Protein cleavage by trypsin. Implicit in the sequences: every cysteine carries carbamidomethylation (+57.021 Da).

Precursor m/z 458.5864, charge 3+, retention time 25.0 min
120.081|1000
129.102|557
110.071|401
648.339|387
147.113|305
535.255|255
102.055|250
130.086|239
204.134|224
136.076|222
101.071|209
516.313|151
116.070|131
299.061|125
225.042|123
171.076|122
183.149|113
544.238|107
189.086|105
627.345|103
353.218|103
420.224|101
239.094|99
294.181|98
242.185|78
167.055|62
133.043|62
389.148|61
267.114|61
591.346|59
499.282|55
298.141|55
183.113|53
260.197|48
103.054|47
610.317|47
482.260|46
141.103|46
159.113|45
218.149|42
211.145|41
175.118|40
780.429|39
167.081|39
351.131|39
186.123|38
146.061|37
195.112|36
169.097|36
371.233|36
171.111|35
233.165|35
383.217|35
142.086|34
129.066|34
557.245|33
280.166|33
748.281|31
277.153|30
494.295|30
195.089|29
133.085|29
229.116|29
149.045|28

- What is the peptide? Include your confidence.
  KLEQQVLDCLK [firm, 99%]

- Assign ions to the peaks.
  129.102: y1-18 | 648.339: y5 | 147.113: y1 | 535.255: y4 | 102.055: Imm-E | 130.086: y1-17 | 101.071: Imm-Q | 627.345: b5 | 353.218: b3-18 | 420.224: y3 | 242.185: b2 | 133.043: Imm-C(cam) | 389.148: LDC internal | 499.282: b4 | 260.197: y2 | 610.317: b5-17 | 482.260: b4-17 | 371.233: b3

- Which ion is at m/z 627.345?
  You are looking at b5 at m/z 627.345, which corresponds to the first 5 residues (KLEQQ), charge 1+.

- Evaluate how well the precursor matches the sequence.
  Against the calculated m/z of 458.5868, the error is -0.8 ppm.